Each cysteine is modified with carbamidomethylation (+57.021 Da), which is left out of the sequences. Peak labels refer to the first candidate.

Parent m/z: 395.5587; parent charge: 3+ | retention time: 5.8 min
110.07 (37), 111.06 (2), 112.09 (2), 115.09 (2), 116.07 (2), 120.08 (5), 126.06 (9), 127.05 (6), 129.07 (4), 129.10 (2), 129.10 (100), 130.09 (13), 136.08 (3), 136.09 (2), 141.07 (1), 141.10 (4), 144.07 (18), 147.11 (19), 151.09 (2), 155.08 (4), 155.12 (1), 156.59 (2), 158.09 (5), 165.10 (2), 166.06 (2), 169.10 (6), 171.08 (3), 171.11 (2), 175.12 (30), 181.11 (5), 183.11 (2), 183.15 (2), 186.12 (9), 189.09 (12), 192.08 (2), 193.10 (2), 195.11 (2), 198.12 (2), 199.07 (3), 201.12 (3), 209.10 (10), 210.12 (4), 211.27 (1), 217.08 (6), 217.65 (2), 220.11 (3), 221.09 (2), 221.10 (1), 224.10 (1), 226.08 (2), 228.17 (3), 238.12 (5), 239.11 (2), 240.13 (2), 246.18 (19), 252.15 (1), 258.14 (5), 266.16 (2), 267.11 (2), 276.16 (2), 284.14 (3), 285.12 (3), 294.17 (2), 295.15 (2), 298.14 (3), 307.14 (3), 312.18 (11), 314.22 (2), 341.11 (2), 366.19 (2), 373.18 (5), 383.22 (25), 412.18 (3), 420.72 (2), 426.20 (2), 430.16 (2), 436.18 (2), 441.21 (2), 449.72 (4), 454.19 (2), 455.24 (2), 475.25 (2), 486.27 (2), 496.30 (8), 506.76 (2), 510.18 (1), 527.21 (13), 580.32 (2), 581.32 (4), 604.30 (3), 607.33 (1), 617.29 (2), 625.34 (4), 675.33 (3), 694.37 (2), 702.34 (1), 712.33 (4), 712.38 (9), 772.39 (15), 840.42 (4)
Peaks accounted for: 147.11 (y1) | 246.18 (y2) | 181.11 (y3++) | 475.25 (y4) | 604.30 (y5) | 675.33 (y6) | 772.39 (y7) | 228.17 (b2) | 129.10 (y1-H2O) | 130.09 (y1-NH3)
Candidate: VKGKPAENDVK (prob. 90%)
Calculated mass: 1183.6561 Da
Mass error: -1.5 ppm
Matched intensity: 32%
Bonds covered: 8 of 10
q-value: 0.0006
Source protein: Ubiquitin-like domain-containing CTD phosphatase 1 (Ublcp1, Q8BGR9)
Location: 50-60
Protein's organism: Mus musculus
Observed mass: 1183.654 Da
Order not shown by the fragments: V1-K2, G3-K4

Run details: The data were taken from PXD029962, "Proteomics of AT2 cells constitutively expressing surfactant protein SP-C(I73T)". Species sampled: Mus musculus. AT2 cells isolated, proteins extracted by MPLEx, reduced, alkylated, trypsin digested, C18 desalted; nanoLC (70 cm C18) on Q Exactive HF-X, data-dependent HCD, label-free. The sample: strain: C57BL/6J; material: isolated lung alveolar type 2 cells; genotype: Sftpc I73T knock-in (I73T/CreERT). The peptides result from digestion with trypsin. Fragmentation used: HCD.